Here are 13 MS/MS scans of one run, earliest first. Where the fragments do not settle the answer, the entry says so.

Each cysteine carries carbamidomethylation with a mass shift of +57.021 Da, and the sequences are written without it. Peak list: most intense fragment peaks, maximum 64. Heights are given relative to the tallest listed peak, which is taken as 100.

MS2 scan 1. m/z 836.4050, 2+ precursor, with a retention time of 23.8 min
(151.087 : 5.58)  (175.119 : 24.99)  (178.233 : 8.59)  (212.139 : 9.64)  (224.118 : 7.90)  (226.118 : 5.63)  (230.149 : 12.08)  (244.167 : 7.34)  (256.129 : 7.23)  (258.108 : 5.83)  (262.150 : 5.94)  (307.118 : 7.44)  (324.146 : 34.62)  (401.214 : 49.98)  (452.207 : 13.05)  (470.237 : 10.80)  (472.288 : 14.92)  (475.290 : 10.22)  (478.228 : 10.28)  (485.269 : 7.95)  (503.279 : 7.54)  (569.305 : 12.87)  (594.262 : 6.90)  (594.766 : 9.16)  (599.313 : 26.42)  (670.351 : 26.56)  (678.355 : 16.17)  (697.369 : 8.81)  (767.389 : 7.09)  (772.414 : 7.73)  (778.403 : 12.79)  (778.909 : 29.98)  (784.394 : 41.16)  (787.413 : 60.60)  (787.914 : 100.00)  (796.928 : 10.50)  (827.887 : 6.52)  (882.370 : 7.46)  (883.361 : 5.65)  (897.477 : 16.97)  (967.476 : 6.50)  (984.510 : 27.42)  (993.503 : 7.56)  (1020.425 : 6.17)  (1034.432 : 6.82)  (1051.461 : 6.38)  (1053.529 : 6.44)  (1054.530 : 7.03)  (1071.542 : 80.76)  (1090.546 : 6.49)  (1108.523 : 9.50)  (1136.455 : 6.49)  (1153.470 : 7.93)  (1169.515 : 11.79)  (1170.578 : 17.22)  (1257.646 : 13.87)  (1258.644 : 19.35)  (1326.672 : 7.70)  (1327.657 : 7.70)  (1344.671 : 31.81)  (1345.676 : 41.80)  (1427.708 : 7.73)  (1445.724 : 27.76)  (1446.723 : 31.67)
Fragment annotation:
y1 175.119
y3 401.214
y7 882.370
y10 1169.515
b2 230.149
b5 503.279
y4-H3PO4 470.237
y5-H3PO4 569.305
y7-H3PO4 784.394
y8-H3PO4 897.477
y9-H3PO4 984.510
y10-H3PO4 1071.542
y12-H3PO4 1257.646
y13-H3PO4 1344.671
y14-H3PO4 1445.724
b2-H2O 212.139
b5-H2O 485.269
b8-H2O 772.414
a5 475.290
parent-H3PO4++ 787.413
parent-NH3++ 827.887
parent-H3PO4++ isotope 787.914
y12-H3PO4 isotope 1258.644
y13-H3PO4 isotope 1345.676
y14-H3PO4 isotope 1446.723
Match: KTSSVSSISQVS(+79.97)PER
Confidence: very high
PTMs: phosphorylation on S12; Theoretical neutral mass: 1670.7876 Da; Mass error: +4.7 ppm; Taxon: Mus musculus

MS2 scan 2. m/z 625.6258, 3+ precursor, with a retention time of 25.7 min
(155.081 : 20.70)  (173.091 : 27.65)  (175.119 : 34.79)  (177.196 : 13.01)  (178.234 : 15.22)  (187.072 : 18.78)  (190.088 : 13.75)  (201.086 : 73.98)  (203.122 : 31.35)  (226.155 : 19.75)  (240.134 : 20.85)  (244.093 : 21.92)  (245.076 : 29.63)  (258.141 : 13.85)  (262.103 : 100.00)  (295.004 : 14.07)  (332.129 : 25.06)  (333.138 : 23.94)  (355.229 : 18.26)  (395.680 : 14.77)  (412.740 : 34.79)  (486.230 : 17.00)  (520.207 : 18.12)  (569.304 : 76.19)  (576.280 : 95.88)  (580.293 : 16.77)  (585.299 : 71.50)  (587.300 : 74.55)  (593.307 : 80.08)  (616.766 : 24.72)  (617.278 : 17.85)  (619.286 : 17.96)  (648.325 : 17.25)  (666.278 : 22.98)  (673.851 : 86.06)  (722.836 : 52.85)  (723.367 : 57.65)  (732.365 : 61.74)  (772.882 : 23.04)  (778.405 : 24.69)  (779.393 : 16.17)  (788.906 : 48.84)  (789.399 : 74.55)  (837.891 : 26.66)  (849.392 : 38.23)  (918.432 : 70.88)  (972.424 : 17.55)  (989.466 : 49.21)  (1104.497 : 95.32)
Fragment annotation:
y1 175.119
y5 569.304
y12++ 722.836
y14++ 837.891
b2 201.086
b3 332.129
y12-H3PO4++ 673.851
y14-H3PO4++ 788.906
a2 173.091
Match: AEMVSTNIRHS(+79.97)PPAER
Confidence: low
Other possibilities: AEMVS(+79.97)TNIRHSPPAER (very low); AEMVST(+79.97)NIRHSPPAER (very low)
The doubt is over which residue is modified.
Taxon: Mus musculus

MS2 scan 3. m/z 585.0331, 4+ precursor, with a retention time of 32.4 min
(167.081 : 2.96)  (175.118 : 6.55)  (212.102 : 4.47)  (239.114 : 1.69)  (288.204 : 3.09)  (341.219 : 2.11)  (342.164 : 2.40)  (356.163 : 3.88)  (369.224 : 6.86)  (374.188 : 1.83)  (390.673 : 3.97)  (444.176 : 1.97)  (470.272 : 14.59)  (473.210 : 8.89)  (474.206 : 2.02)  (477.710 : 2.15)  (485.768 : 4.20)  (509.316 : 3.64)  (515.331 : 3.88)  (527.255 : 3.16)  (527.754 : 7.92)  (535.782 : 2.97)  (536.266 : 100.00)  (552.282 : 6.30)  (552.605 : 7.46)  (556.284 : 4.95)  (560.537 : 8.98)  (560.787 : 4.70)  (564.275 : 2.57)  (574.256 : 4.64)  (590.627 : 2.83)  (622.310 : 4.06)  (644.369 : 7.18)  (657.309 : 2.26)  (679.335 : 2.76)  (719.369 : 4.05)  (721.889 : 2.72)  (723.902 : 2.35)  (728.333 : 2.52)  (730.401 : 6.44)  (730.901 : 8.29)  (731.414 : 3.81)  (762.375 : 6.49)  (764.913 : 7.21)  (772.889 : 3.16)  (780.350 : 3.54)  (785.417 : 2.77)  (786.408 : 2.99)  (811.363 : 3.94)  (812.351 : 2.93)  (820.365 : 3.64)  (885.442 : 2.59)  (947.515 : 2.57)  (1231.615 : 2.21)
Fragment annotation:
y1 175.118
y3 369.224
y4 470.272
y7 785.417
y14++ 730.401
y17+++ 622.310
b5 473.210
b6 574.256
b7++ 356.163
b14++ 728.333
b16++ 820.365
y14-NH3++ 721.889
y15-H3PO4++ 764.913
b8-H3PO4 780.350
b8-H3PO4++ 390.673
b14-H3PO4++ 679.335
b16-H2O++ 811.363
b18-H3PO4++ 885.442
parent-H3PO4++++ 560.537
parent-H3PO4++++ isotope 560.787
y14++ isotope 730.901
Match: RSGGDTHS(+79.97)PPRGLGPSIDTPPR
Confidence: high
PTMs: phosphorylation on S8; Theoretical neutral mass: 2336.1023 Da; Mass error: +0.4 ppm; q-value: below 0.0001; Taxon: Mus musculus

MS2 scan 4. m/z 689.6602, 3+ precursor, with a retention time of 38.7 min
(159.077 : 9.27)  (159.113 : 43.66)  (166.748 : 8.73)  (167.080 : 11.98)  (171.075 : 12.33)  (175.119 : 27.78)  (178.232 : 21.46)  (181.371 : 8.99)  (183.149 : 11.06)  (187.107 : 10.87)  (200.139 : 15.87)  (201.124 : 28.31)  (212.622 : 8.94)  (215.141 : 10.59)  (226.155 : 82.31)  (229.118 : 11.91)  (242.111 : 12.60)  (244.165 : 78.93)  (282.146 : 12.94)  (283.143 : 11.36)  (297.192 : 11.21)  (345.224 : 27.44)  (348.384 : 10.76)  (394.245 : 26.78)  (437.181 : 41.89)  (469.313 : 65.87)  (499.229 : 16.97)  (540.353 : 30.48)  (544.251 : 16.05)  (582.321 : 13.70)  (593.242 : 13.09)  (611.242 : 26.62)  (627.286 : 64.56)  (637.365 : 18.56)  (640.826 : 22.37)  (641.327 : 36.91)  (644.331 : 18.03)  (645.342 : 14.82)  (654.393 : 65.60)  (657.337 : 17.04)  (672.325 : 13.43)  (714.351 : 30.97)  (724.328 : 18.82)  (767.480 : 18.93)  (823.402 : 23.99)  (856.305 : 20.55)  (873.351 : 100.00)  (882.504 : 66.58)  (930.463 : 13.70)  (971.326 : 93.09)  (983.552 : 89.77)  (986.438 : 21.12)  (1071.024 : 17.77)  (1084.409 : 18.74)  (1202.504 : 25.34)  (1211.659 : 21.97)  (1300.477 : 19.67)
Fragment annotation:
y2 244.165
y4 469.313
y5 540.353
y6 654.393
y7 767.480
y8 882.504
y9 983.552
y11 1211.659
b7 856.305
b8 971.326
b9 1084.409
b10++ 593.242
b11 1300.477
y2-H2O 226.155
y6-NH3 637.365
b5-H3PO4 499.229
b6-H3PO4 627.286
b8-H3PO4 873.351
b8-H3PO4++ 437.181
b9-H3PO4 986.438
b10-H3PO4++ 544.251
b11-H3PO4 1202.504
internal-DI-CO 201.124
internal-IT 215.141
internal-DI 229.118
internal-NAP 283.143
internal-APK 297.192
internal-APKP 394.245
Match: GRSES(+79.97)QMDITDINAPKPK
Confidence: low
Other possibilities: GRS(+79.97)ESQMDITDINAPKPK (low)
The doubt is over which residue is modified.
Taxon: Mus musculus

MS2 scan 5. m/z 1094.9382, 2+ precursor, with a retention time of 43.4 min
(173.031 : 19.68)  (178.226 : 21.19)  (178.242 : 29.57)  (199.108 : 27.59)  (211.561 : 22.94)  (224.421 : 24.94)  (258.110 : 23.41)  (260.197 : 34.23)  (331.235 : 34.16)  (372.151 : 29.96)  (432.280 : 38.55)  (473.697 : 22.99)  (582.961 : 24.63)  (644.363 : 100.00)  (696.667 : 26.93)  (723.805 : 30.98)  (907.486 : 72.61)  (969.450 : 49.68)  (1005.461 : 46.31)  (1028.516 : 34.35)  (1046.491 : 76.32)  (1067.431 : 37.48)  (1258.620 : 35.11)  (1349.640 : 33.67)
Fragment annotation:
y2 260.197
y3 331.235
y4 432.280
y6 644.363
y9 1005.461
y9-H3PO4 907.486
y13-H3PO4++ 723.805
b4-H2O 372.151
internal-PT 199.108
Match: NSSTGPTPDCS(+79.97)PPS(+79.97)PDTALK
Confidence: moderate
Other possibilities: NSSTGPT(+79.97)PDCSPPS(+79.97)PDTALK (very low)
The doubt is over which residue is modified.

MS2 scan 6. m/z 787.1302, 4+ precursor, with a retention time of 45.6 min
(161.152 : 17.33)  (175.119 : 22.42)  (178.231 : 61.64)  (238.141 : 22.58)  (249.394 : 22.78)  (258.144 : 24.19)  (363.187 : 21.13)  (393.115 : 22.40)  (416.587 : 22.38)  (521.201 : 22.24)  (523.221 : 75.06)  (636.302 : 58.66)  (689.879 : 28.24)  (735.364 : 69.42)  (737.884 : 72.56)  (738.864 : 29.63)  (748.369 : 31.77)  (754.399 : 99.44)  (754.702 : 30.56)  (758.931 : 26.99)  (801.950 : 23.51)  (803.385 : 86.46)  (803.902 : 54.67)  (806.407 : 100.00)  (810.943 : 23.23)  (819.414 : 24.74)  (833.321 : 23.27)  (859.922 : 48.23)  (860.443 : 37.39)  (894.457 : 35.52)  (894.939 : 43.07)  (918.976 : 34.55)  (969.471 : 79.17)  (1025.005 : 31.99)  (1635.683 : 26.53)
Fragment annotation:
y3 363.187
y4 523.221
y5 636.302
y6 735.364
y7 806.407
y8 969.471
b13++ 738.864
b14++ 803.385
b15++ 859.922
b18++ 1025.005
y2-H2O 258.144
b13-H3PO4++ 689.879
b14-H3PO4++ 754.399
b15-H3PO4++ 810.943
b16-H2O++ 894.457
b16-NH3++ 894.939
b17-H3PO4++ 918.976
Match: KRRPVSVS(+79.97)PSSSQEISENQYAVICSEK
Confidence: low
Other possibilities: KRRPVS(+79.97)VSPSSSQEISENQYAVICSEK (very low); KRRPVSVSPS(+79.97)SSQEISENQYAVICSEK (very low); KRRPVSVSPSS(+79.97)SQEISENQYAVICSEK (very low)
The doubt is over which residue is modified.
Taxon: Mus musculus

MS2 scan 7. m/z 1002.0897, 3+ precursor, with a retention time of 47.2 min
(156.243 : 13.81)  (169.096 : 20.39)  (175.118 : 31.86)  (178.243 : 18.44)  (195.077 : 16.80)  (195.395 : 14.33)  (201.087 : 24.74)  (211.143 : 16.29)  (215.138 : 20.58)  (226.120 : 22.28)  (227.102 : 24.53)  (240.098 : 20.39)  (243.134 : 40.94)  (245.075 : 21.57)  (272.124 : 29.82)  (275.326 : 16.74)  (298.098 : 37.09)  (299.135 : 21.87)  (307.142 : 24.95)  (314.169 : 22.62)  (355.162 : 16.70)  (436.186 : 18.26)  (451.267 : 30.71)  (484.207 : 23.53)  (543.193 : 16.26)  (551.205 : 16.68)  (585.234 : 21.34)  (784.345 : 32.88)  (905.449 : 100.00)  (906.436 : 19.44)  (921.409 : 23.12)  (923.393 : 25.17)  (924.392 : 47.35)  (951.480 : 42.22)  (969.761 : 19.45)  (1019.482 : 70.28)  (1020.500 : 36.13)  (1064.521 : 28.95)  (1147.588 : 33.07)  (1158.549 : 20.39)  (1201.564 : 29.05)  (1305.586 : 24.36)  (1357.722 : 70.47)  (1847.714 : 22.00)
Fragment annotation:
y1 175.118
y3 451.267
y7 905.449
y8 1019.482
y9 1147.588
y11 1357.722
b2 298.098
Match: HCSEEKEDEEY(+79.97)MPIKNPNQDIYR
Confidence: low
Other possibilities: HCS(+79.97)EEKEDEEYMPIKNPNQDIYR (very low)
The doubt is over which residue is modified.
Taxon: Mus musculus

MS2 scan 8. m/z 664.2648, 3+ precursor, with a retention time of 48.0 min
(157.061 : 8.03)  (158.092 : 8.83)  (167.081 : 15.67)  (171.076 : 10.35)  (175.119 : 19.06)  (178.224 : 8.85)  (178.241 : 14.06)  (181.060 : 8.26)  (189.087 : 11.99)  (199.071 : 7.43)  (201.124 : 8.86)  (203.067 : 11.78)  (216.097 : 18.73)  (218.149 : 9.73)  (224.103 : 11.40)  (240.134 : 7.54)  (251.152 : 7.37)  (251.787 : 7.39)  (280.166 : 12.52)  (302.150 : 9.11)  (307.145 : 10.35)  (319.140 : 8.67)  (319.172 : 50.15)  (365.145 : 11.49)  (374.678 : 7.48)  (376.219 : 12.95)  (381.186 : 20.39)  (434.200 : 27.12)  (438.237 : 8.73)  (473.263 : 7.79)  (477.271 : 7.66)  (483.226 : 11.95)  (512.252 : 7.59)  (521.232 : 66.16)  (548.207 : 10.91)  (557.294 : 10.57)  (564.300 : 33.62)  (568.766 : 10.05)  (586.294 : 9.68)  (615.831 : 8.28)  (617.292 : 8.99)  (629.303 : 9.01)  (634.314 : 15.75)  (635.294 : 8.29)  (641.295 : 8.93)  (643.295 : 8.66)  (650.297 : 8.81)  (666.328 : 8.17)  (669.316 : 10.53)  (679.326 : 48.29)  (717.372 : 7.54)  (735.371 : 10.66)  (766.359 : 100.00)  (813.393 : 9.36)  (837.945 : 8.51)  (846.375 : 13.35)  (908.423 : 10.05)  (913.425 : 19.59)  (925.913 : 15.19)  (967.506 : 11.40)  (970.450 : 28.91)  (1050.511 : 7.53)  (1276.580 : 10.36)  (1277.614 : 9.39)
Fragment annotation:
y2 218.149
y4 376.219
y5 477.271
y6 564.300
y7 679.326
y8 766.359
y9 913.425
y10 970.450
y2-NH3 201.124
y8-H2O++ 374.678
y12-H3PO4++ 568.766
y13-H3PO4++ 650.297
b2-H2O 199.071
a2 189.087
internal-PGF 302.150
Match: ESS(+79.97)PLYS(+79.97)PGFSDSTSAAK
Confidence: moderate
Other possibilities: ES(+79.97)SPLYS(+79.97)PGFSDSTSAAK (very low)
The doubt is over which residue is modified.
Taxon: Mus musculus

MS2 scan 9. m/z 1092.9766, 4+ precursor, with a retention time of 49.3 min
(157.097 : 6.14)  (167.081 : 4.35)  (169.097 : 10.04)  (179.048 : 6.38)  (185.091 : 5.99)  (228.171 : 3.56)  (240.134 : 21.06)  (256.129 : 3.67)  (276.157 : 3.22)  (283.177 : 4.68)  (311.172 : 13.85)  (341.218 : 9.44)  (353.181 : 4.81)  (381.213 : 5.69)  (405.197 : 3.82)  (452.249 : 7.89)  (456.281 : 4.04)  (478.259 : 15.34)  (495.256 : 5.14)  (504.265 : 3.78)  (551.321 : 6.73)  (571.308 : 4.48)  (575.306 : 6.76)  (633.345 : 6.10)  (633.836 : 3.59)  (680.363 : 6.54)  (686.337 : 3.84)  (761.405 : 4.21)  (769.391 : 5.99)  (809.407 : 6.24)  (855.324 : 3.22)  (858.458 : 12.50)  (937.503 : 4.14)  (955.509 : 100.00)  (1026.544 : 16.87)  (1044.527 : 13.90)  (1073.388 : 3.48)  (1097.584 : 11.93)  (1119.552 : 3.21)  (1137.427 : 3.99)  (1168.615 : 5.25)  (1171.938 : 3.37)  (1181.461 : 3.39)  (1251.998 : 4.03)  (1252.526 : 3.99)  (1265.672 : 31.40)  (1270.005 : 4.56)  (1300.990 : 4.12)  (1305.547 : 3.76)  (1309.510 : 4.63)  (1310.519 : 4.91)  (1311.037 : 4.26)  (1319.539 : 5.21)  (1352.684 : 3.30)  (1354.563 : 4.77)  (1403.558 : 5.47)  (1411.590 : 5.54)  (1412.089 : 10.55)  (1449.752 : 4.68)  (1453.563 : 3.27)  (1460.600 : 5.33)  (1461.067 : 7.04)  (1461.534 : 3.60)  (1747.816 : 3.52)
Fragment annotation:
y2 276.157
y3 405.197
y4 504.265
y5 575.306
y7 761.405
y7++ 381.213
y8 858.458
y9 955.509
y9++ 478.259
y10 1026.544
y11 1097.584
y12 1168.615
y13 1265.672
y13++ 633.345
y14 1352.684
y15 1449.752
b2 228.171
b4 456.281
b5 571.308
b6 686.337
b18++ 1137.427
b24++ 1403.558
y9-H2O 937.503
y17-NH3++ 809.407
b14-H2O++ 855.324
b19-H2O++ 1171.938
b22-H2O++ 1309.510
b24-H3PO4++ 1354.563
b25-H3PO4++ 1411.590
internal-PS-CO 157.097
internal-PS-H2O 167.081
internal-PA 169.097
internal-PS 185.091
internal-PAA 240.134
internal-SPA 256.129
internal-PAAA 311.172
internal-PSPA 353.181
internal-PPSVA 452.249
internal-PSPAAA 495.256
internal-PPSVAV 551.321
b25-H3PO4++ isotope 1412.089
Match: VKLDDDSEEDEES(+79.97)RECQESTSSVANPSPAAAPPSVAVEEK
Confidence: very low
Other possibilities: VKLDDDS(+79.97)EEDEESRECQESTSSVANPSPAAAPPSVAVEEK (very low); VKLDDDSEEDEESRECQESTSS(+79.97)VANPSPAAAPPSVAVEEK (very low); VKLDDDSEEDEESRECQES(+79.97)TSSVANPSPAAAPPSVAVEEK (very low)
The doubt is over which residue is modified.

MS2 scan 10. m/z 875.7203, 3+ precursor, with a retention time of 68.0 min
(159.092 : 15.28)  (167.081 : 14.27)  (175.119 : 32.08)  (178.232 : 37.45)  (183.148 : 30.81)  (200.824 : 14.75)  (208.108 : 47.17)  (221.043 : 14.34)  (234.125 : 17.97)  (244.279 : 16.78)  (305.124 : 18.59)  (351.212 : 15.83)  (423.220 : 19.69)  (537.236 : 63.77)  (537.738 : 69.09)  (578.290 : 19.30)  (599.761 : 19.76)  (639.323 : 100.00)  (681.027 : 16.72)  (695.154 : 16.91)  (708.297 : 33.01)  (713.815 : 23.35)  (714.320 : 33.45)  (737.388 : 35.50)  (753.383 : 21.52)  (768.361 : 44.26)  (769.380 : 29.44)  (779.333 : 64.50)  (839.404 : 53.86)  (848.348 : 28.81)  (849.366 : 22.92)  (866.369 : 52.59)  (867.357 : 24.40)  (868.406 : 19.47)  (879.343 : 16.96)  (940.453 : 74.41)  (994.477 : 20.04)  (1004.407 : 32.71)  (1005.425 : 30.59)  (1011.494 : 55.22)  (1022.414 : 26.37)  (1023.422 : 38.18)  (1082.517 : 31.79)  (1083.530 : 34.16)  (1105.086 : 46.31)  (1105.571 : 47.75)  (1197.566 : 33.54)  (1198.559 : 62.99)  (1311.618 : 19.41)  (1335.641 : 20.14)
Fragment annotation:
y1 175.119
y5 639.323
y6 768.361
y7 839.404
y8 940.453
y9 1011.494
y10 1082.517
y11 1197.566
y9-NH3 994.477
internal-PPID 423.220
y10 isotope 1083.530
Match: ET(+79.97)AAAHQASSSPPIDAATAEPYGFR
Confidence: low
Other possibilities: ETAAAHQASSS(+79.97)PPIDAATAEPYGFR (very low); ETAAAHQASS(+79.97)SPPIDAATAEPYGFR (very low); ETAAAHQAS(+79.97)SSPPIDAATAEPYGFR (very low)
The doubt is over which residue is modified.
Taxon: Mus musculus

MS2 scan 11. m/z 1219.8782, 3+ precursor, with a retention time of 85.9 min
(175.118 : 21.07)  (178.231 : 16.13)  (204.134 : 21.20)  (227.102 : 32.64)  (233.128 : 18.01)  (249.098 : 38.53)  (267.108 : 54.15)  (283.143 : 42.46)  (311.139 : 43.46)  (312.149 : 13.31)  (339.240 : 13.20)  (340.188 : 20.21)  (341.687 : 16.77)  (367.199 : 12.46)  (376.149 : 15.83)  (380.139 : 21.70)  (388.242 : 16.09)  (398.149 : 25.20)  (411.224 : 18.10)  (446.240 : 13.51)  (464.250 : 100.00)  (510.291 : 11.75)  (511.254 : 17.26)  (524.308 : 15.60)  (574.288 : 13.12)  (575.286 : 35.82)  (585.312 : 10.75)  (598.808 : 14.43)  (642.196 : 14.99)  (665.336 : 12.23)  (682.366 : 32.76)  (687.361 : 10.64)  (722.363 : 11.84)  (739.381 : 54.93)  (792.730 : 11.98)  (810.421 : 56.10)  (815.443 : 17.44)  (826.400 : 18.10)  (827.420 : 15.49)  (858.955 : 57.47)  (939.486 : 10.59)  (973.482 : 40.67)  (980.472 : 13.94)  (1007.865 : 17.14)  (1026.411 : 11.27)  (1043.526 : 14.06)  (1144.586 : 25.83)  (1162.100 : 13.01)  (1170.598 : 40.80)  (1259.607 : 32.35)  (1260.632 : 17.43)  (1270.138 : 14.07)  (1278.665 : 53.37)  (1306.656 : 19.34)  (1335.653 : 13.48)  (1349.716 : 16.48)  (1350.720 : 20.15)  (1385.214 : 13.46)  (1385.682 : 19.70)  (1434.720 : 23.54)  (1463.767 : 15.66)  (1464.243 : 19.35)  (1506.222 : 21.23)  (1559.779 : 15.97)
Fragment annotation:
y2 204.134
y3 367.199
y4 464.250
y7 826.400
y8 939.486
y11 1278.665
y12 1349.716
b2 267.108
b3 398.149
y4-H2O 446.240
y5-NH3 575.286
b2-H2O 249.098
b3-H2O 380.139
b5-H2O 642.196
b17-H2O++ 1007.865
internal-PEI 340.188
internal-PDY 376.149
internal-IAPE 411.224
internal-PEIIA 524.308
y12 isotope 1350.720
Match: EHMM(+15.99)DGVTTRTFCGT(+79.97)PDYIAPEIIAYQPYGK
Confidence: low
Other possibilities: EHMM(+15.99)DGVT(+79.97)TRTFCGTPDYIAPEIIAYQPYGK (very low); EHMM(+15.99)DGVTTRTFCGTPDY(+79.97)IAPEIIAYQPYGK (very low); EHMM(+15.99)DGVTTRT(+79.97)FCGTPDYIAPEIIAYQPYGK (very low)
The doubt is over which residue is modified.

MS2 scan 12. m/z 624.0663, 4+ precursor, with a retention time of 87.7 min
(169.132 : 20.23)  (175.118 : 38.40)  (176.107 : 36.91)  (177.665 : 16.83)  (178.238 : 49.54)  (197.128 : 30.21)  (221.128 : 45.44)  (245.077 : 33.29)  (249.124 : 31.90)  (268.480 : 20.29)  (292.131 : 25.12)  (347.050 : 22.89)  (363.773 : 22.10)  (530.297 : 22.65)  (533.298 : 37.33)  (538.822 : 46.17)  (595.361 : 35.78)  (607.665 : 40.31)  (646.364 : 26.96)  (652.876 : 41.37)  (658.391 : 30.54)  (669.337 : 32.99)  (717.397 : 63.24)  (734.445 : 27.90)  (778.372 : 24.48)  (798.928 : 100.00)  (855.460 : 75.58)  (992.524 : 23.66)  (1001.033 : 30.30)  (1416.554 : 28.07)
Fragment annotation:
y1 175.118
y10++ 538.822
y11++ 595.361
y12++ 652.876
y13++ 717.397
y14++ 798.928
y17++ 1001.033
b2 249.124
y17-NH3++ 992.524
a2 221.128
internal-DE 245.077
internal-YQ 292.131
Match: FTDEYQLYEDIGKGAFSVVRR
Confidence: high
PTMs: none; Theoretical neutral mass: 2492.2336 Da; Mass error: +1.0 ppm; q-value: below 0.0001; Taxon: Mus musculus

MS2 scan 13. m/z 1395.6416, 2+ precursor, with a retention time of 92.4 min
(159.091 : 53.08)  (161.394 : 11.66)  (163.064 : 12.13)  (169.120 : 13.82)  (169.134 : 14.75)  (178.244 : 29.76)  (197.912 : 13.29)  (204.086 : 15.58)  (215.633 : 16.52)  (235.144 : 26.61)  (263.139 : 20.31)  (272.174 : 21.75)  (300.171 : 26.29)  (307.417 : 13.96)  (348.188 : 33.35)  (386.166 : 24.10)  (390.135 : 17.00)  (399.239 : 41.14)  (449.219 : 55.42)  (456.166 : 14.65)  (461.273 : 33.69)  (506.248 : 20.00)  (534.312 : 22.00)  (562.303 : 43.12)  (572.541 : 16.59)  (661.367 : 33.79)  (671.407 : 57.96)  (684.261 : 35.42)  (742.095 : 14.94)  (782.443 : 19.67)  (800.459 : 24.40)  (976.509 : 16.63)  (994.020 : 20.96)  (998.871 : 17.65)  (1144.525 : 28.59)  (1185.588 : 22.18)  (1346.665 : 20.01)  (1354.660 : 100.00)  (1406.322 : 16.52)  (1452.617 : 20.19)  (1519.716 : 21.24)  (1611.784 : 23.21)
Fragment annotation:
y3 348.188
y4 461.273
y6 671.407
y7 800.459
b2 263.139
b3 449.219
b4 562.303
b5 661.367
y7-H2O 782.443
y10-H3PO4 1144.525
y12-H3PO4 1354.660
y14-H3PO4 1611.784
a2 235.144
a4 534.312
parent-H3PO4++ 1346.665
internal-WL-CO 272.174
internal-WL 300.171
internal-QEQ 386.166
internal-VWL 399.239
Imm-W 159.091
Match: YVWLVYEQEQPLS(+79.97)CDEPILSNK
Confidence: very high
PTMs: phosphorylation on S13; Theoretical neutral mass: 2789.2660 Da; Mass error: +1.0 ppm; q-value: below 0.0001; Taxon: Mus musculus

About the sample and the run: Sample species: Mus musculus. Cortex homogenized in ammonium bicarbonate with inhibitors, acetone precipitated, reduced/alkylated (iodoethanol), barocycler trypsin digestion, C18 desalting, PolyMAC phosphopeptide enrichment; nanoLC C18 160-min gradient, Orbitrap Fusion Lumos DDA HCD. Sample details: strain: C57; material: sensorimotor cortex homogenate; treatment: alpha-synuclein preformed fibrils; time: 3 months post-injection; extract: phosphopeptide enrichment (PolyMAC). The protease here was trypsin. Instrument: Orbitrap Fusion Lumos; fragmentation: HCD.